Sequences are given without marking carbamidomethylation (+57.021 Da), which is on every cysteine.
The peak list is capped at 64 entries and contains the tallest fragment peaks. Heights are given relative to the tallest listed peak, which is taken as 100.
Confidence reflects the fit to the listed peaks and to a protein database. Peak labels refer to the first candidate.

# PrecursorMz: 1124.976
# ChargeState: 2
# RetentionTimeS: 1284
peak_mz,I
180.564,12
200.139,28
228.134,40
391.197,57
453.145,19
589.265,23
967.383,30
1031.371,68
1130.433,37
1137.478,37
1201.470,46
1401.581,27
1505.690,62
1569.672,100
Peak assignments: 200.139 a(2) | 228.134 b(2) | 391.197 b(3) | 453.145 int(YCE) | 1031.371 y(8) | 1130.433 y(9) | 1137.478 y(10)-CH4SO | 1201.470 y(10) | 1401.581 y(12) | 1569.672 y(14)
Leading candidate: NLYCEPASLAVSCSSM(+15.99)QCR
Chance of being right: 0.90
Other contenders: -
Mods: oxidation on M16
Chemical formula: C89H145N27O33S4
Monoisotopic mass: 2247.9381 Da
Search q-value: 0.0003
Measured neutral mass: 2247.937 Da

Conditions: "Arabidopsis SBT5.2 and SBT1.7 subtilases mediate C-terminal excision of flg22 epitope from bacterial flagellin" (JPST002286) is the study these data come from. Recorded for this sample: organism: Arabidopsis thaliana; strain: Columbia; material: native 2D gel piece of submerged culture medium; genotype: wild type; medium: B5 liquid medium with 1% sucrose; extract: in-gel Lys-C/trypsin digest. Peptides were produced with trypsin as the protease. Instrument: Q Exactive; fragmentation: HCD.